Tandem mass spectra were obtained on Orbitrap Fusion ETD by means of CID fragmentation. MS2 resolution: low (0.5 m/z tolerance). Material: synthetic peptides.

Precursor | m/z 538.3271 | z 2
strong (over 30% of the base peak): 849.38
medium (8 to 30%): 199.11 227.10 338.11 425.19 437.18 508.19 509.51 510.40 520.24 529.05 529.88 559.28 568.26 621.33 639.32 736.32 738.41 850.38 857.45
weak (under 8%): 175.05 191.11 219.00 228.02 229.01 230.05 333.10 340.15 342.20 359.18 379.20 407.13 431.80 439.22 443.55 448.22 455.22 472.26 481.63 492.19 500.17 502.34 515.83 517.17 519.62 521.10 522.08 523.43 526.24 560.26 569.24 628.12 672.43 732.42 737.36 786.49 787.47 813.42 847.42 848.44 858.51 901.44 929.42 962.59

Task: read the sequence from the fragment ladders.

With a charge of 2+, the precursor at m/z 538.3271 amounts to 1074.640 Da as a neutral molecule.

Start at 19.018 (water plus a proton) and follow the y series from the C-terminus:
y1 175.05: +156.03 = R
y2 338.11: +163.06 = Y
y3 437.18: +99.07 = V
y4 508.19: +71.01 = A
y5 621.33: +113.14 = L/I
y6 736.32: +114.99 = D
y7 849.38: +113.06 = L/I
Gap from the last y ion to MH+: 226.27 = tentatively E + P, or L/I + L/I, order unknown

b series, N-terminal end first, starting from the mass of a proton (1.007):
b2 227.10: +226.09 = tentatively E + P, or L/I + L/I, order unknown
b3 340.15: +113.05 = L/I
b4 455.22: +115.07 = D
b5 568.26: +113.04 = L/I
b6 639.32: +71.06 = A
b7 738.41: +99.09 = V
b8 901.44: +163.03 = Y
Subtracting water and the last b ion from MH+: 156.20 = R

Putting the steps together: [226.09]LDLAVYR. This is not a full sequence. L stands for leucine or isoleucine, which have the same mass.

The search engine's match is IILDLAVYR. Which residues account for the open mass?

II accounts for the 226.09 gap (calc. 226.168).
Whole peptide: calculated 1074.644 Da, measured 1074.640.

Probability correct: 0.99
Peaks accounted for: y7 (849.38), y7 2+ (425.19), b2 (227.10), y7 iso1 (850.38), prec-H2O 2+ (529.05), a2 (199.11), y4 (508.19), y6 (736.32), y3 (437.18), y2 (338.11), b5 (568.26), b6 (639.32), b7 (738.41), y5 (621.33), b4 (455.22), b3 (340.15), y6 iso1 (737.36), b5 iso1 (569.24), b8 (901.44), y1 (175.05)